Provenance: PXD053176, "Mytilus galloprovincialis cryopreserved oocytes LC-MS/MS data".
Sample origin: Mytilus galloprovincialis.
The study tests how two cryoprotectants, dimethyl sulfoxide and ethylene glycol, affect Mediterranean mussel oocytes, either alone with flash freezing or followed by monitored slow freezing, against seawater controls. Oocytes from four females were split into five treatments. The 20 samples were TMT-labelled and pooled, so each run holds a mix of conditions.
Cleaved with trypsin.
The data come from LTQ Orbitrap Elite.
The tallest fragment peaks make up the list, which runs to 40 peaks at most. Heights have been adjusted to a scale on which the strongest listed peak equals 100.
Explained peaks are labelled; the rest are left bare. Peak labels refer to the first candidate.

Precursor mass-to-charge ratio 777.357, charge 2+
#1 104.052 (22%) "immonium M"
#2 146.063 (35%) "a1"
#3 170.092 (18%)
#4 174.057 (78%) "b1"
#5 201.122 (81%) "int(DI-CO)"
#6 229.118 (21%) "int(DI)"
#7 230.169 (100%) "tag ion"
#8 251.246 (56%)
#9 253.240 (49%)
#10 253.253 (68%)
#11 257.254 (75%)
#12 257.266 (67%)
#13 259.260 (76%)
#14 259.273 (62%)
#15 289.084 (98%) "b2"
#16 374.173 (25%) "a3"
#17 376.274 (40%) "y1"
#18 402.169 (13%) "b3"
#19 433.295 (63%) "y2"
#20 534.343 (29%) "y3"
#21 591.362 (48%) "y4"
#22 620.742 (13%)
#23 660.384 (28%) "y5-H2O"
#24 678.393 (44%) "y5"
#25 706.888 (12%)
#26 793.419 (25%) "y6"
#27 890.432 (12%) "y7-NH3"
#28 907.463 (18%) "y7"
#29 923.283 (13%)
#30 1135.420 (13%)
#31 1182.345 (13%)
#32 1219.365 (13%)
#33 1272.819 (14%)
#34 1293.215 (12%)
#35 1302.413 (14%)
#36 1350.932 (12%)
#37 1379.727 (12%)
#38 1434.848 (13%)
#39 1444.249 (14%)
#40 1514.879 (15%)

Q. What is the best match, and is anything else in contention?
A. [Acetyl]-MDINMNDSGTGK[TMT6plex] (confidence 99%)